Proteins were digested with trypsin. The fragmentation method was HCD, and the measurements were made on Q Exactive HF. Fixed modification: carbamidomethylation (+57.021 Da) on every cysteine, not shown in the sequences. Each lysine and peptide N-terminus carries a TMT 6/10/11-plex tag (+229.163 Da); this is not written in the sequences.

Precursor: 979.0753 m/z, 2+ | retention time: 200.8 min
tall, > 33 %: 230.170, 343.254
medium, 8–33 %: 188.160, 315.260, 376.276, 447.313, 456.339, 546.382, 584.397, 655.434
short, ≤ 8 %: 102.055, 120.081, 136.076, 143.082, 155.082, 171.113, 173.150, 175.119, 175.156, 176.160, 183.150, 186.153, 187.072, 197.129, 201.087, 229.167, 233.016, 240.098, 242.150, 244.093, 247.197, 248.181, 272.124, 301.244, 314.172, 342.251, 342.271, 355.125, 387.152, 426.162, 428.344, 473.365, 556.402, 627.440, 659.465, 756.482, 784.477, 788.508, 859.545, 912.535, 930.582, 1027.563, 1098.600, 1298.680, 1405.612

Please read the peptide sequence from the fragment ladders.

With a charge of 2+, the precursor at m/z 979.0753 amounts to 1956.136 Da as a neutral molecule.

y series, read from the C-terminus, beginning at water plus a proton (19.018):
y1 376.276: +357.258 = K(+229.16)
y2 447.313: +71.037 = A
y3 546.382: +99.069 = V
y4 659.465: +113.083 = L/I
y5 788.508: +129.043 = E
y6 859.545: +71.037 = A
y7 930.582: +71.037 = A
What is left from the last y ion to MH+: 1026.56 = a gap that this step does not resolve

We read the b series from the N-terminus, starting from a proton (1.007):
b1 343.254: +342.247 = L/I with the terminal +229.16
b2 456.339: +113.085 = L/I
b3 584.397: +128.058 = Q
b4 655.434: +71.037 = A
b5 784.477: +129.043 = E
b6 912.535: +128.058 = Q
b7 1027.563: +115.028 = D
b8 1098.600: +71.037 = A
b10 1298.680: +200.080 = possibly A + E

Spectrum assigned to LLQAEQDAAEIVAK (calc. 1956.130 Da). The mass differences alone cannot distinguish L from I.

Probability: 99%
Peak identities: 376.276: y(1); 447.313: y(2); 546.382: y(3); 659.465: y(4); 788.508: y(5); 859.545: y(6); 930.582: y(7); 343.254: b(1); 456.339: b(2); 584.397: b(3); 655.434: b(4); 784.477: b(5); 912.535: b(6); 1027.563: b(7); 1098.600: b(8); 1298.680: b(10); 315.260: a(1); 428.344: a(2); 556.402: a(3); 627.440: a(4); 756.482: a(5); 143.082: AA internal; 171.113: VA internal; 187.072: DA internal; 201.087: AE internal; 242.150: LQ internal; 244.093: QD internal; 272.124: AAE internal; 314.172: AEI internal; 387.152: DAAE internal; 102.055: imm(E); 230.170: cleaved tag